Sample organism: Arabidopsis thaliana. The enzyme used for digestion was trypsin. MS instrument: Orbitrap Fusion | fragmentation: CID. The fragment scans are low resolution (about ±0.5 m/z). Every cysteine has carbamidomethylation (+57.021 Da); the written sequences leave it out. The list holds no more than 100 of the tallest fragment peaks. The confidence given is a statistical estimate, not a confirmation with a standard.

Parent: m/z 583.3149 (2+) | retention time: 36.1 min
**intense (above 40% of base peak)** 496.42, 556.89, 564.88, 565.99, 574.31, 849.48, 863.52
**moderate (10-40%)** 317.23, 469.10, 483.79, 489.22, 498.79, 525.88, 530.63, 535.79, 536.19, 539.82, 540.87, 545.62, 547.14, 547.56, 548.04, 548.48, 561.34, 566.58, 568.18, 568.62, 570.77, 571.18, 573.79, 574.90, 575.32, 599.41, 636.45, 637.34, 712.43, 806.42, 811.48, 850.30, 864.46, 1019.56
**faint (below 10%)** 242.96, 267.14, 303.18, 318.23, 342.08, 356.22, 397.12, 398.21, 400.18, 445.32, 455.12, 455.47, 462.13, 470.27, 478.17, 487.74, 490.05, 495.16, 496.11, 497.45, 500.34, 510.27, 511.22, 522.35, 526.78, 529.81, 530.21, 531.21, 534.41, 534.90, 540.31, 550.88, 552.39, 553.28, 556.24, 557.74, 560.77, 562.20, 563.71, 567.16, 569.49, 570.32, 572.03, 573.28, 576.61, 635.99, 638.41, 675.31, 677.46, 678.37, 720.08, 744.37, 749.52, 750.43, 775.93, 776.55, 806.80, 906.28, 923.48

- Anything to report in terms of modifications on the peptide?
  None.

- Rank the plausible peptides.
  SSKGGLFGDGIK
Estimated confidence: confident
Close rivals: n/a

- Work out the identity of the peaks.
  317.23,y3
489.22,y5
636.45,y6
749.52,y7
806.42,y8
863.52,y9
496.42,y10^2
539.82,y11^2
303.18,b3
677.46,b7
849.48,b9
1019.56,b11
400.18,b5-NH3
574.31,parent-H2O^2
490.05,y5 isotope
637.34,y6 isotope
850.30,b9 isotope
864.46,y9 isotope

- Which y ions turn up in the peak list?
  y3, y5, y6, y7, y8, y9, y10 and y11.

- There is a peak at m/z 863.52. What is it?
  At m/z 863.52 the ion is y9, which denotes the last 9 residues (GGLFGDGIK), charge 1+.